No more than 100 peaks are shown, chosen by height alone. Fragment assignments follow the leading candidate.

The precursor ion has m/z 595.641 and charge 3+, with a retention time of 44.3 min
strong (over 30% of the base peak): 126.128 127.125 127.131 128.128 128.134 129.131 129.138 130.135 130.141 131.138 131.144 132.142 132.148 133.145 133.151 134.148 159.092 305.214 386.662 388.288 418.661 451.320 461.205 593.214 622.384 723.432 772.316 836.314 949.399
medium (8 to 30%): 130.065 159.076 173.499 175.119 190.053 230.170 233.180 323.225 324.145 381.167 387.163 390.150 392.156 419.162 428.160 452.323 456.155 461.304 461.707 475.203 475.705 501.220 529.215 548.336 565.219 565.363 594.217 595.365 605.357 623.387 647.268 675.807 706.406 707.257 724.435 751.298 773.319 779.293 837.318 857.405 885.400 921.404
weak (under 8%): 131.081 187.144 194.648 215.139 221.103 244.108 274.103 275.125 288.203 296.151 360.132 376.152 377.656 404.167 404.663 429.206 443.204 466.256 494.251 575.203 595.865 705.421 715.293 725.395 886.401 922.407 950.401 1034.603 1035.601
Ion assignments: 451.320 -> y1 | 565.363 -> y2 | 622.384 -> y3 | 723.432 -> y4 | 190.053 -> b1 | 456.155 -> b3 | 593.214 -> b4 | 779.293 -> b5 | 390.150 -> b5++ | 836.314 -> b6 | 418.661 -> b6++ | 949.399 -> b7 | 475.203 -> b7++ | 548.336 -> y2-NH3 | 605.357 -> y3-NH3 | 705.421 -> y4-H2O | 706.406 -> y4-NH3 | 725.395 -> y10-NH3++ | 392.156 -> b3-CH4SO | 529.215 -> b4-CH4SO | 575.203 -> b4-H2O | 715.293 -> b5-CH4SO | 772.316 -> b6-CH4SO | 885.400 -> b7-CH4SO | 428.160 -> a3 | 565.219 -> a4 | 751.298 -> a5 | 921.404 -> a7 | 131.081 -> TG-CO internal | 159.076 -> TG internal | 187.144 -> IT-CO internal | 215.139 -> IT internal | 244.108 -> WG internal | 275.125 -> HH internal | 296.151 -> HW-CO internal | 324.145 -> HW internal | 381.167 -> HWG internal | 404.167 -> EHH internal | 461.205 -> HHW internal | 494.251 -> HWGL internal | 159.092 -> W immonium | 305.214 -> whole tag | 126.128 -> tag reporter | 127.125 -> tag reporter | 127.131 -> tag reporter | 128.128 -> tag reporter | 128.134 -> tag reporter | 129.131 -> tag reporter | 129.138 -> tag reporter | 130.135 -> tag reporter | 130.141 -> tag reporter | 131.138 -> tag reporter | 131.144 -> tag reporter | 132.142 -> tag reporter | 132.148 -> tag reporter | 133.145 -> tag reporter | 133.151 -> tag reporter | 134.148 -> tag reporter | 419.162 -> b6++ M+1 | 452.323 -> y1 M+1 | 475.705 -> b7++ M+1 | 594.217 -> b4 M+1 | 623.387 -> y3 M+1 | 724.435 -> y4 M+1 | 773.319 -> b6-CH4SO M+1 | 837.318 -> b6 M+1 | 886.401 -> b7-CH4SO M+1 | 922.407 -> a7 M+1 | 950.401 -> b7 M+1
Rank 1: [+42.0106]-M[+15.9949]EHHWGLITGNK[+304.2071] (prob. 99%)
Modifications: acetylation on the N-terminus, oxidation on M1 and a TMTpro tag on K12
Elemental formula: C73[13C]7H122N20[15N]2O22S
Share of listed intensity explained: 84%
Bonds covered: 10 of 11
Observed mass: 1783.901 Da

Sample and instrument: Taxon: Rattus norvegicus. Brain proteomes of two parental rat strains and 29 HXB/BXH recombinant inbred strains were profiled by TMT-based proteomics to map genetic regulation of protein expression. Runs are fractions of pooled TMT-labelled samples, so individual strains are mixed within each run. The sample: material: whole brain. Protein cleavage by trypsin. MS/MS on Orbitrap Fusion, fragmentation by HCD.